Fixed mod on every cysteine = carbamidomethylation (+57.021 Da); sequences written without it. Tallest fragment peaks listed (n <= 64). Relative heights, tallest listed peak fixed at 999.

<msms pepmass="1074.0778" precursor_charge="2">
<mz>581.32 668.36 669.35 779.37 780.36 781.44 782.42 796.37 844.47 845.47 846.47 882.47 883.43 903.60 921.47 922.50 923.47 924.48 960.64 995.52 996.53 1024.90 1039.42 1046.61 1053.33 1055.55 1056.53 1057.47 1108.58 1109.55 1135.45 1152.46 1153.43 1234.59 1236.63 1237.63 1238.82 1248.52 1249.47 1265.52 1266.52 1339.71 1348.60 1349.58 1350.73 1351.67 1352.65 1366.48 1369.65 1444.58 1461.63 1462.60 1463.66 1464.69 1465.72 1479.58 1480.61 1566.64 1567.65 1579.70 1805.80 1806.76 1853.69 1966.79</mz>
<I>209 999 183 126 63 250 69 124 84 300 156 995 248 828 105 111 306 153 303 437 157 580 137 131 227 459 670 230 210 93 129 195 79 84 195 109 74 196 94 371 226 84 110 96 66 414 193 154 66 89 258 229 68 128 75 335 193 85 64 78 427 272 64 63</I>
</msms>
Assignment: NLNPEDIDQLITISGMVIR[+6.0201]
Posterior probability: 0.99
Formula: C86[13C]6H157N25O31S
Precursor mass error: +0.5 ppm
Backbone bonds with an ion: 14 of 18
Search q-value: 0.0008
Source protein: DNA replication licensing factor MCM4 (MCM4, P33991)
Protein's organism: Homo sapiens
Order taken from the database: N1-L2, P4-E5, G15-V17
Matched peaks:
581.32: y5+
668.36: y6+
669.35: y6+ isotope
779.37: b7-NH3+
780.36: b7-NH3+ isotope
781.44: y7+
782.42: y7+ isotope
796.37: b7+
882.47: y8+
883.43: y8+ isotope
903.60: y16++
960.64: y17++
995.52: y9+
996.53: y9+ isotope
1039.42: b9+
1108.58: y10+
1109.55: y10+ isotope
1135.45: b10-NH3+
1152.46: b10+
1153.43: b10+ isotope
1236.63: y11+
1237.63: y11+ isotope
1248.52: b11-NH3+
1249.47: b11-NH3+ isotope
1265.52: b11+
1266.52: b11+ isotope
1348.60: b12-H2O+
1351.67: y12+
1352.65: y12+ isotope
1366.48: b12+
1461.63: b13-H2O+
1462.60: b13-H2O+ isotope
1464.69: y13+
1465.72: y13+ isotope
1479.58: b13+
1480.61: b13+ isotope
1566.64: b14+
1567.65: b14+ isotope
1579.70: y14+
1805.80: y16+
1806.76: y16+ isotope
1853.69: b17+
1966.79: b18+

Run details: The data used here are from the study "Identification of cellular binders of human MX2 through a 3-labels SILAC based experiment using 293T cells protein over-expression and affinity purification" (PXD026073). Organism: Homo sapiens. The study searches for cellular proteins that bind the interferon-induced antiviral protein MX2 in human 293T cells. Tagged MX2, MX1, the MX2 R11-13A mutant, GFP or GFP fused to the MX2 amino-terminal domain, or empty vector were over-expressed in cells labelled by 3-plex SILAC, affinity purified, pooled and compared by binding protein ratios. Conditions of this sample: strain: 293T; material: cell lysate; extract: streptavidin affinity purification. The proteins underwent trypsin digestion. Note that the instrument was LTQ Orbitrap Velos. The fragment scans are low resolution (about ±0.5 m/z).